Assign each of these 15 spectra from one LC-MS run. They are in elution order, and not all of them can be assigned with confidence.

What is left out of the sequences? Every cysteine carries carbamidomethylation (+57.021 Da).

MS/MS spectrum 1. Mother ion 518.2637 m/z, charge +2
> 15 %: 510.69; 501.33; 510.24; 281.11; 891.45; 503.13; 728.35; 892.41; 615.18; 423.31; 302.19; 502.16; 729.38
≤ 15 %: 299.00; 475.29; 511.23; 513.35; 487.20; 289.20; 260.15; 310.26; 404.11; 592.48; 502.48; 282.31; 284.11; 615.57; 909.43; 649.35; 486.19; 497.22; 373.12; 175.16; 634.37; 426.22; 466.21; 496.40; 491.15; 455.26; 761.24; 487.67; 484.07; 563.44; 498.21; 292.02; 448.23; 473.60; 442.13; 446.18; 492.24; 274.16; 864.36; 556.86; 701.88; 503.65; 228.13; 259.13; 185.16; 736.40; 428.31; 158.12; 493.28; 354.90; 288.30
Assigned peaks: nothing assigned
Peptide: no reliable match

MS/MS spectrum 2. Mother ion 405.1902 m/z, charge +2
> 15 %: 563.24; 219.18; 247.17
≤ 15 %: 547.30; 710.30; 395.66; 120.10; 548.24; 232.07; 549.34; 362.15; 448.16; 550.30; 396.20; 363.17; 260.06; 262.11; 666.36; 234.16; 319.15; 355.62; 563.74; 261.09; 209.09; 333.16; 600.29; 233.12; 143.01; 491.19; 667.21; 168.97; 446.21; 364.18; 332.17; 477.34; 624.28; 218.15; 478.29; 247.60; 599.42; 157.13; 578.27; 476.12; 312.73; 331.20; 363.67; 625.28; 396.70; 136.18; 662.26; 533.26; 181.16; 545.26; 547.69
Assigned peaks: 120.10: immonium F | 219.18: a2 | 232.07: y2 | 247.17: b2 | 319.15: y3 | 355.62: y6++ | 362.15: b3 | 396.20: precursor-H2O++ | 448.16: y4 | 491.19: b4 | 563.24: y5 | 578.27: b5 | 710.30: y6
Peptide: VFDESGR
Estimated confidence: likely
Could also be: -

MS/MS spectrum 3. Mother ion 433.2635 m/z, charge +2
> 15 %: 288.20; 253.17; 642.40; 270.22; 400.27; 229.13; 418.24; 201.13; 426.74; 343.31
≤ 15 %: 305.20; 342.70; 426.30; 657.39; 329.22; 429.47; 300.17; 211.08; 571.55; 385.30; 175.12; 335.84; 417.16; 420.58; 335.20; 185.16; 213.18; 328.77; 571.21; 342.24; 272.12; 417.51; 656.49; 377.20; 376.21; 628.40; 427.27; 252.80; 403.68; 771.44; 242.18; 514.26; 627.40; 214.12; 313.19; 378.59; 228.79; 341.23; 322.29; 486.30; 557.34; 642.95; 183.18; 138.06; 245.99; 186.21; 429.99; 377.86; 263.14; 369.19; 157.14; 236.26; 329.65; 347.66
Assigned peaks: nothing assigned
Peptide: unknown

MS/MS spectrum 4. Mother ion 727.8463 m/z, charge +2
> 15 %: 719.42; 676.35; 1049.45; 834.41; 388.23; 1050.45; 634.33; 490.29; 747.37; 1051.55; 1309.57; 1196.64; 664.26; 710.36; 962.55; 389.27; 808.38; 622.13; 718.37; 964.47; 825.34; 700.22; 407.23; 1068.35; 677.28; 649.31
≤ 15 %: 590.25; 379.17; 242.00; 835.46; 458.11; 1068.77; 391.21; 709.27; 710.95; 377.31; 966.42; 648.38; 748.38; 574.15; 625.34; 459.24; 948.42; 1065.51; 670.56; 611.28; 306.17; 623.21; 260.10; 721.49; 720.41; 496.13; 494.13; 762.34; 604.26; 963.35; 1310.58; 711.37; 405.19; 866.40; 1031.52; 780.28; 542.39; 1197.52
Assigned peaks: nothing assigned
Peptide: unknown

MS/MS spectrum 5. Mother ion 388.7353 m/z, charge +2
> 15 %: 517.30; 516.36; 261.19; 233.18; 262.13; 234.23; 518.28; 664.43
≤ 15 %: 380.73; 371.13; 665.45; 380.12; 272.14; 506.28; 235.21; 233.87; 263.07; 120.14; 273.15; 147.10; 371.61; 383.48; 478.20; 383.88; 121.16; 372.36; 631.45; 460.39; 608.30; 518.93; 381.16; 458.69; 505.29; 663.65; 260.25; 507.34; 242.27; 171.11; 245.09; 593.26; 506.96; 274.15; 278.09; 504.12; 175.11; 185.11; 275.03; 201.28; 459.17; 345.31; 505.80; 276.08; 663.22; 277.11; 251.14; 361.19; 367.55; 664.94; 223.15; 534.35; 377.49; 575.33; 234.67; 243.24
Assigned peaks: nothing assigned
Peptide: no confident match

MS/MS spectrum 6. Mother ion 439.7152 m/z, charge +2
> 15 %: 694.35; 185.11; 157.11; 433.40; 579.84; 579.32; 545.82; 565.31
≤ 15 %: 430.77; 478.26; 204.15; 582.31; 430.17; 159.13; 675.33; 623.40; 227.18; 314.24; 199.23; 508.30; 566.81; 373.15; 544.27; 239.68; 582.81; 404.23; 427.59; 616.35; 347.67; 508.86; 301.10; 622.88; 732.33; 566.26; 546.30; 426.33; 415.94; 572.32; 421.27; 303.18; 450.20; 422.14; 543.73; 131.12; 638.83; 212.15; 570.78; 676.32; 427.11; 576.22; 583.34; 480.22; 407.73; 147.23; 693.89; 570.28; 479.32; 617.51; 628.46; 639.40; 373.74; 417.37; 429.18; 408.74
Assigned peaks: nothing assigned
Peptide: unidentified

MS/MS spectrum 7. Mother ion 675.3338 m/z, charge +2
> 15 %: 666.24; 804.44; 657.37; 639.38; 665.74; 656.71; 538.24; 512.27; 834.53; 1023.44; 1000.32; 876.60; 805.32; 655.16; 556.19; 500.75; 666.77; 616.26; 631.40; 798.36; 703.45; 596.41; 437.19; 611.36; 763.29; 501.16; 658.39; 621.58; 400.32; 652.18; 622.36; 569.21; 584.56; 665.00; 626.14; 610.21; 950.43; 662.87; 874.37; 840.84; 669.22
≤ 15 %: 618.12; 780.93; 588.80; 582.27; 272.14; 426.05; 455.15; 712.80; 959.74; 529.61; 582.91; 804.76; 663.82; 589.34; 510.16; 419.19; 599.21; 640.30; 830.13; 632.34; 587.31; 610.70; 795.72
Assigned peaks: nothing assigned
Peptide: none found

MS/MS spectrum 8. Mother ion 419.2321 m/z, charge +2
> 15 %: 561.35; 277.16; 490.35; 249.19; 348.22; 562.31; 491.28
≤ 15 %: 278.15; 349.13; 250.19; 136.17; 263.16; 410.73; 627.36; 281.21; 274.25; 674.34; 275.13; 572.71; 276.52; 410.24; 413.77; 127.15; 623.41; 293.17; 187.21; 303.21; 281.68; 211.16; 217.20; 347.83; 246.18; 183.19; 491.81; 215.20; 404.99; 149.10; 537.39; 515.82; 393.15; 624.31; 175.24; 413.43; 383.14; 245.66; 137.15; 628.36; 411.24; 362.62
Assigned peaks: 249.19: a2 | 277.16: b2 | 281.21: y5++ | 348.22: b3 | 410.24: precursor-H2O++ | 490.35: y4 | 491.28: y4 isotope | 561.35: y5 | 562.31: y5 isotope | 674.34: y6
Peptide: YLAPFAR
Estimated confidence: very likely
Could also be: -

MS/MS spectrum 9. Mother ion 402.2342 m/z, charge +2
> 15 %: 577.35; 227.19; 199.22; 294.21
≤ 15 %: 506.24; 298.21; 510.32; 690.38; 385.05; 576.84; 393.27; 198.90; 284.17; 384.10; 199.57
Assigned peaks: 199.22: a2 | 227.19: b2 | 294.21: y2 | 298.21: b3 | 393.27: precursor-H2O++ | 506.24: y4 | 510.32: b5 | 577.35: y5 | 690.38: y6
Peptide: LLAPDFK
Estimated confidence: likely
Could also be: -

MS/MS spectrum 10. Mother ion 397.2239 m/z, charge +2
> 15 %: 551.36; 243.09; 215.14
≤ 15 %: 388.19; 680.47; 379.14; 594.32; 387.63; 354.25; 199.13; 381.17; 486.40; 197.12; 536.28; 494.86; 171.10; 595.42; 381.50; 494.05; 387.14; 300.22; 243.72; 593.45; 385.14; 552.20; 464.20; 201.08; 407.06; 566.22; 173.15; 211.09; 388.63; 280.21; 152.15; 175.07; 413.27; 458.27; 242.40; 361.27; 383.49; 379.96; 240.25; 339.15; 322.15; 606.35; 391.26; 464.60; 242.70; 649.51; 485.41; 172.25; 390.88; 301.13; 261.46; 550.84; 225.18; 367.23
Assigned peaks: 215.14: a2 | 243.09: b2 | 381.17: y3 | 388.19: precursor-H2O++ | 551.36: y5 | 552.20: y5 isotope | 680.47: y6
Peptide: LEGISFK
Estimated confidence: toss-up
Could also be: -

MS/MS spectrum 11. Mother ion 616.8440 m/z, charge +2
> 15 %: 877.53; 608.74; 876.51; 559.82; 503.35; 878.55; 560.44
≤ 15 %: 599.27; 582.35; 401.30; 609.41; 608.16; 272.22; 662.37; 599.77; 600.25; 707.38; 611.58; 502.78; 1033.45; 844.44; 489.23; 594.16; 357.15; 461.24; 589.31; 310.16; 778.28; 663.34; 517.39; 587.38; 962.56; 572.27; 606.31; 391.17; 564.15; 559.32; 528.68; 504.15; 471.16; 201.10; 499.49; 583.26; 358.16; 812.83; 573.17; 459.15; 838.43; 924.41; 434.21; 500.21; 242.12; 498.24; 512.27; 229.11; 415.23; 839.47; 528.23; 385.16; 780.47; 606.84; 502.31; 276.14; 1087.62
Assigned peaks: nothing assigned
Peptide: no confident match

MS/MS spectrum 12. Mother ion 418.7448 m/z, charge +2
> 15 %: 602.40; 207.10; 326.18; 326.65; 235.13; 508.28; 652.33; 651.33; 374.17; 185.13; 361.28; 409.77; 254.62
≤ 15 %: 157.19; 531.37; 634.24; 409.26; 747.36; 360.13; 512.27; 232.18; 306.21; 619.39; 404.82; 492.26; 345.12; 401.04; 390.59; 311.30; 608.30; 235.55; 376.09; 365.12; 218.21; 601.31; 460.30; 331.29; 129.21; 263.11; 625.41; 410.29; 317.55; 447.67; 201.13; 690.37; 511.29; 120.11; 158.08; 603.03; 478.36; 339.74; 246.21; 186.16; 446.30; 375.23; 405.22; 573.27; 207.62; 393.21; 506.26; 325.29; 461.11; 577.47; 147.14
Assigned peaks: 120.11: immonium F | 129.21: y1-H2O | 147.14: y1 | 201.13: y2-NH3 | 207.10: a2 | 218.21: y2 | 235.13: b2 | 306.21: b3 | 331.29: y3 | 393.21: b4 | 409.77: precursor-H2O++ | 506.26: b5 | 531.37: y5 | 601.31: b6-H2O | 602.40: y6 | 619.39: b6 | 690.37: b7
Peptide: SFASILAK
Estimated confidence: very likely
Could also be: -

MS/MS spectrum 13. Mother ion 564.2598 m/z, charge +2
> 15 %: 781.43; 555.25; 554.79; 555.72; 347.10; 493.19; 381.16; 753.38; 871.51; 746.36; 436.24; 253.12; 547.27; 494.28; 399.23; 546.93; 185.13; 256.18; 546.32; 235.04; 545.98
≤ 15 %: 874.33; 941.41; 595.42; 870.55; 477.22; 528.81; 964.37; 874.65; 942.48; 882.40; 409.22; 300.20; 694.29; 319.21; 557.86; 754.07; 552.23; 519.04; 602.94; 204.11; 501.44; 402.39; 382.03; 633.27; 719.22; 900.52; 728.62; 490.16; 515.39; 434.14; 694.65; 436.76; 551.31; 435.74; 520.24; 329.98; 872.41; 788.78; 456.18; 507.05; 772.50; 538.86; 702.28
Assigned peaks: 319.21: a2 | 347.10: b2 | 409.22: y3 | 434.14: b3 | 515.39: b4-H2O | 555.25: precursor-H2O++ | 595.42: y5 | 694.29: y6 | 702.28: b6-NH3 | 719.22: b6 | 781.43: y7 | 882.40: b7 | 941.41: y8
Peptide: WCSVADYVK
Estimated confidence: very likely
Could also be: -

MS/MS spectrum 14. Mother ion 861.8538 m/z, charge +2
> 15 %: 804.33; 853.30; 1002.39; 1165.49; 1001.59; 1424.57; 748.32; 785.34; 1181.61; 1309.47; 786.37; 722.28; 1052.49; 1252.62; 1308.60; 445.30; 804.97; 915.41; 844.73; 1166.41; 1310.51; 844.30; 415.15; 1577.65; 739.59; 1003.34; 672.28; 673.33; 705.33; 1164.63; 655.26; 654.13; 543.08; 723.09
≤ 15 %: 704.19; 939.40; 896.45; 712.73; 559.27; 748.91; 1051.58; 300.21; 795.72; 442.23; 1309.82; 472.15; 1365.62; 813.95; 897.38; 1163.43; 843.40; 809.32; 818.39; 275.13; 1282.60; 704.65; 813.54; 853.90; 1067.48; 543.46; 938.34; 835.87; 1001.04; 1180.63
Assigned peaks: nothing assigned
Peptide: unknown

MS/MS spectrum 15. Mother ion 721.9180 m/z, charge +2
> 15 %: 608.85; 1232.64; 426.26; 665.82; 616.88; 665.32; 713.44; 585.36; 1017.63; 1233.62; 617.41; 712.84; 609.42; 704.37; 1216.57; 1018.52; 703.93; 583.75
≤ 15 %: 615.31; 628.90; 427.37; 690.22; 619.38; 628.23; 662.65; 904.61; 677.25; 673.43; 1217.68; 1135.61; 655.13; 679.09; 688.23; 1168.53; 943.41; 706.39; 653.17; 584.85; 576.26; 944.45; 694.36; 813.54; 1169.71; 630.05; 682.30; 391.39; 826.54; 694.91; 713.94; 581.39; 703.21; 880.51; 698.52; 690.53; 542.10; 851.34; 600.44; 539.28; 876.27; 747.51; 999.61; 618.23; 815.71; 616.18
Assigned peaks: 391.39: y7++ | 426.26: y4 | 427.37: y4 isotope | 539.28: y5 | 616.88: y12++ | 662.65: b7 | 665.82: y13++ | 712.84: precursor-H2O++ | 880.51: y8 | 904.61: b9 | 999.61: b10-H2O | 1017.63: b10 | 1018.52: b10 isotope | 1135.61: y11 | 1232.64: y12 | 1233.62: y12 isotope
Peptide: IPPPASVELIPPGR
Estimated confidence: likely
Could also be: -

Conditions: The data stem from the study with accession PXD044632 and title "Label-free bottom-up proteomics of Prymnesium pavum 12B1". Taxonomy: Prymnesium parvum. Digestion of the proteins employed trypsin. Which instrument and fragmentation? Orbitrap Fusion and CID. Fragment m/z values are accurate only to about 0.5.